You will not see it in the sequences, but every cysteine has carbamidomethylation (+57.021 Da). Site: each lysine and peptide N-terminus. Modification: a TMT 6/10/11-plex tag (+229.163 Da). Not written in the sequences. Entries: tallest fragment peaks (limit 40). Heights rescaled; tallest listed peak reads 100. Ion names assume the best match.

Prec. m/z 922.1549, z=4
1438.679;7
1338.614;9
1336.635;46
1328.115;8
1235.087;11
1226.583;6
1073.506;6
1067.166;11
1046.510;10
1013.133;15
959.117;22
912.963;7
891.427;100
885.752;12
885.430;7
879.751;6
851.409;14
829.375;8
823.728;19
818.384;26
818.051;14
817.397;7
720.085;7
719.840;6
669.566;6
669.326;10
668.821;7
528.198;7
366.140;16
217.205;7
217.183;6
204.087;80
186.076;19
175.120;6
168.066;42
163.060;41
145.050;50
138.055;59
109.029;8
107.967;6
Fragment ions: [(891.43, "Y1+++"), (204.09, "ox HexNAc"), (138.06, "ox HexNAc fragment"), (1336.64, "Y1++"), (168.07, "ox HexNAc-2H2O"), (818.38, "b11-NH3++"), (959.12, "Y2+++"), (823.73, "Y0+++"), (186.08, "ox HexNAc-H2O"), (366.14, "ox HexHexNAc"), (1013.13, "Y3+++"), (1235.09, "Y0++"), (1067.17, "Y4+++"), (1046.51, "y8"), (829.38, "b4"), (668.82, "Y1++++"), (528.20, "ox Hex2HexNAc"), (817.40, "y6"), (1073.51, "b6"), (175.12, "y1")]
Proposed peptide: YEFCPFHN[+1216.4229]VTQHEQTFR
Certainty: highly likely
Precursor mass error: +3.8 ppm | Bonds covered: 5 of 16 | Neutral mass: 3684.590 Da

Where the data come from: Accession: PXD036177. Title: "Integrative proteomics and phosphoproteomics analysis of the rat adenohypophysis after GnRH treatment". The sample derives from Rattus norvegicus. Sample conditions: material: adenohypophysis; multiplexed conditions: negative control and GnRH (gonadorelin) treated. The peptides result from digestion with trypsin. The measurements used Q Exactive HF as the mass spectrometer and HCD for fragmentation.